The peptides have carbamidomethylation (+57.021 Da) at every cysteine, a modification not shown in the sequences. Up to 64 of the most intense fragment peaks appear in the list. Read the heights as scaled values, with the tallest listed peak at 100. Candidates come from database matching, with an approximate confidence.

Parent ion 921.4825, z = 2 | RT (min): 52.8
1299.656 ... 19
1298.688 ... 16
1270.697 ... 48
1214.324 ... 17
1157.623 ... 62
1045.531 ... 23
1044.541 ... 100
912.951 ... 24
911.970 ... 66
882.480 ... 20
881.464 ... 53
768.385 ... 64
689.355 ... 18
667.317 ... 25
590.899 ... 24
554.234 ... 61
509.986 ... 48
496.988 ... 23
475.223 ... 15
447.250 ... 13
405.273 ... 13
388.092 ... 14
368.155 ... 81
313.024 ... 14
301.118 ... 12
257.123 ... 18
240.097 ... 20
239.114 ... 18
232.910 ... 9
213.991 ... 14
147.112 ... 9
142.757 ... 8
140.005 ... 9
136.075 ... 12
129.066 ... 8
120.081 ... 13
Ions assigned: y1 +K = 147.112 | y7 = 768.385 | y8 +L = 881.464 | y10 +LY = 1157.623 | y11 +L = 1270.697 | b2 +QQ = 257.123 | b2-H2O = 239.114 | b2-NH3 = 240.097 | b3-NH3 = 368.155 | b4-NH3 = 554.234 | b5-NH3 = 667.317 | parent-H2O++ = 911.970 | Y immonium = 136.075
Call: QQQWLLYLSNSGYLK selected as M+1, 90%
Chemical formula: C86H129N21O24 | Monoisotopic mass: 1839.9519 Da | Intensity explained: 53% | From protein: Nuclear pore complex protein Nup205 (NUP205, Q92621) | Order taken from the database: Q3-W4, L6-Y7, S9-L14

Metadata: The biological source of the sample is Homo sapiens. Proteins were digested with trypsin. Fragmentation = HCD.